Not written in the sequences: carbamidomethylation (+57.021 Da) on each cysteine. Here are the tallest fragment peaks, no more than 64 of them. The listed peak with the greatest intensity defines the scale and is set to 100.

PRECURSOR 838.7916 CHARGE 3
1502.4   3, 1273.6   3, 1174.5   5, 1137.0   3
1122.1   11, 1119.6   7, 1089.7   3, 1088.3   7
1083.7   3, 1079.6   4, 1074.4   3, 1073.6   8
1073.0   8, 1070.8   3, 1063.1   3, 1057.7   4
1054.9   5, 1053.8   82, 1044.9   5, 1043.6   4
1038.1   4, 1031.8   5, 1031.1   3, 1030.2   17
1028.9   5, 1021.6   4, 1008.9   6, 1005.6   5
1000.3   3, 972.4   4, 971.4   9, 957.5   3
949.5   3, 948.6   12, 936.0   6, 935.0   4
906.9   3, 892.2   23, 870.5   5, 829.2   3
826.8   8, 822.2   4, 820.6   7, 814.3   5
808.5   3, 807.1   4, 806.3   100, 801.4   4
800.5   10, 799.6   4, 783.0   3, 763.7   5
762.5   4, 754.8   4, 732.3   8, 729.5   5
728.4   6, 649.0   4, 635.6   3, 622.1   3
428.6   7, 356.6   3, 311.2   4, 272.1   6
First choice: KLS[+79.9663]PLLSPLQDSLADKTLLEPR 0.99
Elemental formula: C109H189N28O37P | Explained intensity: 57% | Bond coverage: 8 of 21 | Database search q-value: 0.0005 | Measured neutral mass: 2513.353 Da | Order not shown by the fragments: K1-L2, P4-L5, S7-A14, D15-K16, T17-L19, P21-R22
Fragment matches: y2+ = 272.1, b3-H3PO4+ = 311.2, y6+ = 728.4, b6+ = 732.3, precursor-H3PO4+++ = 806.3, y16++ = 892.2, y17++ = 948.6, y8+ = 971.4, y8+ M+1 = 972.4, b19-H3PO4++ = 1008.9, y19++ = 1053.8, b19++ = 1057.7, b20-H3PO4++ = 1073.0, y20-H3PO4++ = 1088.3, b20++ = 1122.1, y20++ = 1137.0

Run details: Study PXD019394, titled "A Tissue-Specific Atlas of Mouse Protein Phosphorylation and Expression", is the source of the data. The material is from Mus musculus. The sample: run type: fraction series; material: testis; extract: phosphopeptides, SCX-IMAC enrichment; fraction: 10. The proteins had been digested by trypsin. The instrument in this experiment was LTQ Orbitrap; ions were fragmented by CID. The fragment scans are low resolution (about ±0.5 m/z).